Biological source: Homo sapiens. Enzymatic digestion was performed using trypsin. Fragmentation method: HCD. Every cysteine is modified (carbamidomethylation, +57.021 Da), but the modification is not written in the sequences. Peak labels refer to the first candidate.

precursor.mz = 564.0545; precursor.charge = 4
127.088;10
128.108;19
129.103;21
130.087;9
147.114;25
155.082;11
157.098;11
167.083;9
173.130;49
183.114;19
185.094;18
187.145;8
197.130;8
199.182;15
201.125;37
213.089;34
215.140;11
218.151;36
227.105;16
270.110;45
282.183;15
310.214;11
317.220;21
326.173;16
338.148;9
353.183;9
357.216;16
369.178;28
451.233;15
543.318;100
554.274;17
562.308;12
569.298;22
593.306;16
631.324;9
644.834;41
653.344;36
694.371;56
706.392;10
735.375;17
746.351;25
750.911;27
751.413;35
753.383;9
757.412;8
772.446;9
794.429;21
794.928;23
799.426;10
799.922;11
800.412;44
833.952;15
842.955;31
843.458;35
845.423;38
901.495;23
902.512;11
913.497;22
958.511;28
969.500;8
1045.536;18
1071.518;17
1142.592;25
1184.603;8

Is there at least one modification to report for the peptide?
No, none.

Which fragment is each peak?
y(1) 147.11, y(2) 218.15, y(3) 317.22, y(5) 543.32, y(7) 757.41, y(9) 969.50, y(11)++ 644.83, y(12)++ 694.37, y(13)++ 750.91, y(14)++ 794.43, y(15)++ 842.96, y(15)+++ 562.31, b(2) 201.13, b(4) 357.22, b(6) 569.30, b(8) 753.38, y(1)-H2O 129.10, y(1)-NH3 130.09, y(15)-H2O++ 833.95, b(2)-H2O 183.11, b(3)-H2O 282.18, b(8)-H2O 735.38, b(20)-NH3++ 1045.54, a(2) 173.13, internal GP-CO 127.09, internal GP 155.08, internal VG 157.10, internal PS-H2O 167.08, internal PS 185.09, internal PD 213.09, internal PE 227.11, internal GPD 270.11, internal PEV 326.17, internal VGPD 369.18, y(13)++ isotope 751.41, y(14)++ isotope 794.93, y(15)++ isotope 843.46

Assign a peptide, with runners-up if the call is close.
VTVGPDPSLVYRPDVDPEVAK, 99%